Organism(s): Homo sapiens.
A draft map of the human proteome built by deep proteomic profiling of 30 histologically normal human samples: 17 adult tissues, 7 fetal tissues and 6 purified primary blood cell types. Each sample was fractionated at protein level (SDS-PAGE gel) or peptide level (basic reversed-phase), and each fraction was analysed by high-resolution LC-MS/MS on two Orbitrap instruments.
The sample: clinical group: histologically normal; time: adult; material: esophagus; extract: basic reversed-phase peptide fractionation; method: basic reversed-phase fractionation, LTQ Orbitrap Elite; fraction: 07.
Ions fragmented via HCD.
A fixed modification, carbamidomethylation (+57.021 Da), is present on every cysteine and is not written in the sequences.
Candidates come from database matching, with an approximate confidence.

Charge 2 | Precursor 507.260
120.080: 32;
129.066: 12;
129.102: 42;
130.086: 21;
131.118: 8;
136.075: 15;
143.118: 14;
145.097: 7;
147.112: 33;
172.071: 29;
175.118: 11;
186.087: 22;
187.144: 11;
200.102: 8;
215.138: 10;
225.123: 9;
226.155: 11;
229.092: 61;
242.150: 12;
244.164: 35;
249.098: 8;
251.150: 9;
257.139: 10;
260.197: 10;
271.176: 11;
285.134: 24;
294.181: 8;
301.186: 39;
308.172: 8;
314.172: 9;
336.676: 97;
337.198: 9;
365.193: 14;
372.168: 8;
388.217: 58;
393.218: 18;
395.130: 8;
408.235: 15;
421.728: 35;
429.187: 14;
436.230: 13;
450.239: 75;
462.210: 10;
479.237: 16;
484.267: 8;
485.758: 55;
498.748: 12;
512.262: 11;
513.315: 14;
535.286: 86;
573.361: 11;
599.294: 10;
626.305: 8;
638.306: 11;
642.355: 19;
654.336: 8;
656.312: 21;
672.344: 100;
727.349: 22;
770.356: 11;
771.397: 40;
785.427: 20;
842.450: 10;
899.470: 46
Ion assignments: 147.112: y1 | 244.164: y2 | 301.186: y3 | 388.217: y4 | 535.286: y5 | 672.344: y6 | 336.676: y6 2+ | 785.427: y7 | 393.218: y7 2+ | 842.450: y8 | 421.728: y8 2+ | 899.470: y9 | 450.239: y9 2+ | 172.071: b2 | 229.092: b3 | 479.237: b5 | 626.305: b6 | 770.356: b8 | 129.102: y1-H2O | 130.086: y1-NH3 | 226.155: y2-H2O | 654.336: y6-H2O | 498.748: p-NH3 2+ | 251.150: int(LH) | 257.139: int(HF-CO) | 285.134: int(HF) | 308.172: int(GLH) | 365.193: int(GGLH) | 372.168: int(HFS) | 429.187: int(HFSG) | 120.080: F immonium
Candidate peptides:
1) [Carbamyl]-AGGLHFSGPK: 99%
Mods: carbamylation on the N-terminus
Elemental formula: C45H68N14O13
Matched intensity: 68%
Protein: Neuroblast differentiation-associated protein AHNAK (AHNAK, Q09666)
Protein positions: 5614-5623
Protein's organism: Homo sapiens